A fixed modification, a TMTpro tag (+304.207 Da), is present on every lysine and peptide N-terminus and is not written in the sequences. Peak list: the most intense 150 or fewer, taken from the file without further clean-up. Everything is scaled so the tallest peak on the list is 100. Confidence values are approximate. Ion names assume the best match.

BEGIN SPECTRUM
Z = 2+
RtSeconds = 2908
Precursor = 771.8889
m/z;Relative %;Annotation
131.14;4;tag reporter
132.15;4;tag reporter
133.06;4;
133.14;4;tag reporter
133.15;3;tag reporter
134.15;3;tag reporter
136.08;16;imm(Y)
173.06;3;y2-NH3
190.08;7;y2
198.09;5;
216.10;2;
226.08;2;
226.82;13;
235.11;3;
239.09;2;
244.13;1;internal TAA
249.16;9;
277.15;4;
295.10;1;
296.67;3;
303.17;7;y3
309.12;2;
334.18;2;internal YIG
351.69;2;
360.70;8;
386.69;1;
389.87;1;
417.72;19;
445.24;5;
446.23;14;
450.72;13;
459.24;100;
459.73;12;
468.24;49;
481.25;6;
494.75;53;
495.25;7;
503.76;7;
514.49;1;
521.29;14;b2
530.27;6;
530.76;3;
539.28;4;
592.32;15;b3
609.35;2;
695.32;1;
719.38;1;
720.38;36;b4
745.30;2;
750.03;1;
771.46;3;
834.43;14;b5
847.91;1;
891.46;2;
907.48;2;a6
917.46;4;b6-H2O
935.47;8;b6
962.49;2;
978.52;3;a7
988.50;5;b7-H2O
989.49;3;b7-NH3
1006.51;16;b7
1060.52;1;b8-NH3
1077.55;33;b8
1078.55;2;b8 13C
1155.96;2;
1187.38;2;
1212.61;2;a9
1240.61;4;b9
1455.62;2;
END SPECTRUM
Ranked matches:
* TDAQNTAAYIGN	0.99
Modified residues: only the fixed ones
Formula: C59[13C]7H104N16[15N]2O24
Calculated mass: 1541.7646 Da
Precursor error: -0.9 ppm
Explained intensity: 36%
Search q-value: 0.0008
Neutral mass: 1541.763 Da
Specificity: one end was not made by the enzyme
Residues whose order the peaks leave open: T1-D2, G11-N12

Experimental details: Protein digestion was performed with trypsin. Instrument for these spectra: Orbitrap Fusion Lumos.